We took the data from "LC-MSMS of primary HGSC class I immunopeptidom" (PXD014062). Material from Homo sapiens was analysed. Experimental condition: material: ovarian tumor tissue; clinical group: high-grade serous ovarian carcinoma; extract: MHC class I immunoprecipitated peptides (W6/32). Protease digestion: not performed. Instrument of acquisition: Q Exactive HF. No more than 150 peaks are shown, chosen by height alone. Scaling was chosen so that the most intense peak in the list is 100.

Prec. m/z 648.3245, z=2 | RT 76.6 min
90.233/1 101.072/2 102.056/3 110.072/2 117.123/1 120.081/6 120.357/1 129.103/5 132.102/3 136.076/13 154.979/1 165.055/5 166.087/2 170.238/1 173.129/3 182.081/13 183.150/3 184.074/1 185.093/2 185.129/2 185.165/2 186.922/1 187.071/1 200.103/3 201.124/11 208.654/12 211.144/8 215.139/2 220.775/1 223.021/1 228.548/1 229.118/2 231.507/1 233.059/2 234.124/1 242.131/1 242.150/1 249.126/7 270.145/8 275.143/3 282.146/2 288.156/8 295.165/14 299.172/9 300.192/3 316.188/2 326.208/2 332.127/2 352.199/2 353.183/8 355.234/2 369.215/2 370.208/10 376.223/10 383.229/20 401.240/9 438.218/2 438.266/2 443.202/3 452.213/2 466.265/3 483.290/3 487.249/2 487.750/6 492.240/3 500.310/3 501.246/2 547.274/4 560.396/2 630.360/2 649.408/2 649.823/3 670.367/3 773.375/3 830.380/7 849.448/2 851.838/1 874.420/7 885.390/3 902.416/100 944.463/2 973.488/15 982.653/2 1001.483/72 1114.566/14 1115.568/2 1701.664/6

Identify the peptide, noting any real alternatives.
TQRNGICEVLY
Confidence: 99%
Alternatives: n/a

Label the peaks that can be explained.
902.416: b8+, 1001.483: b9+, 973.488: a9+, 295.165: y2+, 1114.566: b10+, 136.076: Y immonium, 182.081: y1+, 201.124: int(EV-CO), 376.223: y3-H2O+, 874.420: a8+, 102.056: E immonium, 670.367: b6+, 885.390: b8-NH3+, 492.240: b9-H2O++, 443.202: b8-NH3++, 773.375: b7+, 1115.568: b10+ iso1, 332.127: int(CEV), 233.059: int(CE), 101.072: Q immonium, 501.246: b9++, 229.118: int(EV)

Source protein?
AP-3 complex subunit delta-1 (AP3D1, O14617), residues 473 to 483.

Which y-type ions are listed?
y1 and y2.

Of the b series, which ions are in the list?
b6, b7, b8, b9 and b10.

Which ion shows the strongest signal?
For m/z 902.416, the assignment is b8+: the first 8 residues (TQRNGICE), charge 1+.